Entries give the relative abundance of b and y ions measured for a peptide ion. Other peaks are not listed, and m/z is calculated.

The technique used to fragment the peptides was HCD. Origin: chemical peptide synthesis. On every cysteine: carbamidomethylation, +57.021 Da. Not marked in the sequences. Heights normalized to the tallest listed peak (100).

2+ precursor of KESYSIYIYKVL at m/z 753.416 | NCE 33
132.102 <12> <y1>; 231.170 <47> <y2>; 258.145 <35> <b2>
345.177 <18> <b3>; 359.265 <53> <y3>; 508.240 <18> <b4>
522.329 <24> <y4>; 595.272 <12> <b5>; 687.869 <53> <b11^2>
708.356 <65> <b6>; 798.476 <12> <y6>; 871.420 <100> <b7>
984.504 <94> <b8>; 1147.567 <65> <b9>; 1248.688 <6> <y10>
1275.662 <12> <b10>

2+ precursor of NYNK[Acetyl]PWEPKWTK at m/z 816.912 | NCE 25
147.113 <4> <y1>; 248.160 <13> <y2>; 278.114 <21> <b2>
392.156 <10> <b3>; 434.240 <4> <y3>; 562.262 <53> <b4>
621.338 <3> <y9^2>; 659.388 <39> <y5>; 678.359 <17> <y10^2>
759.891 <8> <y11^2>; 788.430 <9> <y6>; 1071.562 <100> <y8>
1241.668 <10> <y9>; 1355.711 <8> <y10>

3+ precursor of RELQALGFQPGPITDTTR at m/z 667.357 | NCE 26
299.669 <2> <b5^2>; 356.211 <4> <b6^2>; 377.214 <3> <y3>
384.722 <10> <b7^2>; 399.235 <1> <b3>; 402.217 <14> <y7^2>
430.727 <2> <y8^2>; 458.256 <9> <b8^2>; 479.254 <76> <y9^2>
492.241 <2> <y4>; 522.285 <4> <b9^2>; 527.294 <5> <b4>
543.283 <3> <y10^2>; 570.812 <1> <b10^2>; 593.289 <10> <y5>
598.331 <15> <b5>; 599.322 <5> <b11^2>; 706.373 <2> <y6>
711.415 <26> <b6>; 768.436 <45> <b7>; 803.426 <16> <y7>
860.447 <12> <y8>; 915.505 <20> <b8>; 957.500 <100> <y9>
1043.563 <42> <b9>; 1085.559 <2> <y10>; 1197.637 <3> <b11>
1289.648 <1> <y12>

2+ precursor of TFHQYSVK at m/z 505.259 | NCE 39
147.113 <82> <y1>; 246.181 <17> <y2>; 249.123 <6> <b2>
333.213 <23> <y3>; 381.201 <100> <y6^2>; 386.182 <45> <b3>
454.735 <22> <y7^2>; 496.277 <48> <y4>; 514.241 <26> <b4>
624.335 <42> <y5>; 677.304 <13> <b5>; 761.394 <60> <y6>
764.336 <8> <b6>

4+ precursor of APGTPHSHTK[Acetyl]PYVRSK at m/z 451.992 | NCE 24
169.097 <20> <b2>; 234.145 <2> <y2>; 327.166 <3> <b4>
352.846 <2> <b10^3>; 375.219 <20> <y6^2>; 415.563 <12> <y10^3>
461.249 <3> <y11^3>; 489.314 <8> <y4>; 493.600 <47> <y12^3>
510.795 <4> <y8^2>; 527.283 <9> <y13^3>; 546.290 <99> <y14^3>
578.641 <100> <y15^3>; 622.841 <7> <y10^2>; 652.378 <2> <y5>
691.370 <3> <y11^2>; 739.897 <31> <y12^2>; 749.430 <33> <y6>

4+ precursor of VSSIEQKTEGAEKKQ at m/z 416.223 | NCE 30
147.076 <49> <y1>; 187.108 <16> <b2>; 275.171 <20> <y2>
302.177 <3> <y5^2>; 330.687 <19> <y6^2>; 395.209 <3> <y7^2>
403.266 <16> <y3>; 445.733 <8> <y8^2>; 463.584 <31> <y12^3>
492.595 <20> <y13^3>; 509.780 <15> <y9^2>; 516.266 <8> <b5>
521.606 <28> <y14^3>; 565.788 <21> <b11^2>; 573.809 <21> <y10^2>
603.346 <2> <y5>; 638.331 <100> <y11^2>; 644.325 <4> <b6>
660.367 <18> <y6>; 694.873 <46> <y12^2>; 738.389 <13> <y13^2>
789.410 <8> <y7>; 890.458 <13> <y8>; 1018.553 <4> <y9>

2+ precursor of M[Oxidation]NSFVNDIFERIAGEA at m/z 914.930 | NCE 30
262.086 <100> <b2>; 276.119 <7> <y3>; 349.118 <50> <b3>
496.186 <26> <b4>; 595.254 <19> <b5>; 616.341 <27> <y6>
685.314 <12> <b11^2>; 745.384 <18> <y7>; 824.324 <7> <b7>
892.452 <62> <y8>; 1005.536 <38> <y9>; 1120.563 <29> <y10>
1234.606 <91> <y11>; 1333.675 <50> <y12>; 1480.743 <30> <y13>
1567.775 <11> <y14>